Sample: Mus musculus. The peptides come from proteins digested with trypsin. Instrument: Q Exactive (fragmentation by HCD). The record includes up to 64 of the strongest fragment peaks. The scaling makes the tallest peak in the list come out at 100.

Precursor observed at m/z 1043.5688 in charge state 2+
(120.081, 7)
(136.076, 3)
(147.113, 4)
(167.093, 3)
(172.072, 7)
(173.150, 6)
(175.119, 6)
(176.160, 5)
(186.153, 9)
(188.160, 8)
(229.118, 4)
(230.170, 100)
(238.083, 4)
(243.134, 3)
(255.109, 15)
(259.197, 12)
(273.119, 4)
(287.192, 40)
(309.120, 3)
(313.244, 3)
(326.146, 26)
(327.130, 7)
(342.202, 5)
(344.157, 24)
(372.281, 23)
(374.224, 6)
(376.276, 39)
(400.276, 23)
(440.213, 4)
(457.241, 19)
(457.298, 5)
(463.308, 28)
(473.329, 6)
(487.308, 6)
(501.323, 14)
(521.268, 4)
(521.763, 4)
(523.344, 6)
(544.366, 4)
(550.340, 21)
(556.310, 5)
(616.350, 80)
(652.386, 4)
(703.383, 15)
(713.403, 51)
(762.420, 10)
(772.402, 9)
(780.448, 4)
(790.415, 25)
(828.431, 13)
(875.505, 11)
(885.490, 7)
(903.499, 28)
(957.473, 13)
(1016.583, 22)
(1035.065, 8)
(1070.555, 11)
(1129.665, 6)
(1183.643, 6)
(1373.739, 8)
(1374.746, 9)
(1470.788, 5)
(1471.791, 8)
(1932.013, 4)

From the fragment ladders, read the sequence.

Neutral mass 2085.123 Da (precursor m/z 1043.5688, 2+).

y series read C-terminus first; origin at water plus a proton (19.018):
y1 376.276: +357.258 = K(+229.16)
y2 463.308: +87.032 = S
y3 550.340: +87.032 = S
y4 713.403: +163.063 = Y
y5 828.431: +115.028 = D
y6 957.473: +129.042 = E
y7 1070.555: +113.082 = L/I
y8 1183.643: +113.088 = L/I
y 1470.788: +287.145 = possibly M + R, or T + W
How far from the last y ion to MH+? 615.34 = a gap of unknown composition

The b ladder begins at 1.007 (a proton) and is read from the N-terminus:
b1 287.192: +286.185 = G with the terminal +229.16
b2 400.276: +113.084 = L/I
b3 501.323: +101.047 = T
b4 616.350: +115.027 = D
b5 703.383: +87.033 = S
b6 790.415: +87.032 = S
b7 903.499: +113.084 = L/I
b8 1016.583: +113.084 = L/I
b9 1129.665: +113.082 = L/I
b11 1373.739: +244.074 = possibly D + E, or M(+15.99) + P

The matching sequence is (tmt)-GLTDSSLLLEDYSSK(tmt), which has a calculated mass of 2085.125 Da. Caveat: nothing in these steps tells L from I.

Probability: 0.99
What each peak is: 230.170 whole tag | 616.350 b4 | 713.403 y4 | 287.192 b1 | 376.276 y1 | 463.308 y2 | 903.499 b7 | 790.415 b6 | 400.276 b2 | 372.281 a2 | 1016.583 b8 | 550.340 y3 | 703.383 b5 | 501.323 b3 | 828.431 y5 | 957.473 y6 | 259.197 a1 | 875.505 a7 | 1070.555 y7 | 762.420 a6 | 772.402 b6-H2O | 1374.746 b11 iso1 | 1373.739 b11 | 1035.065 prec-NH3^2 | 1471.791 y11 iso1 | 885.490 b7-H2O | 1183.643 y8 | 1129.665 b9 | 473.329 a3 | 1470.788 y11 | 136.076 Imm-Y | 243.134 LE internal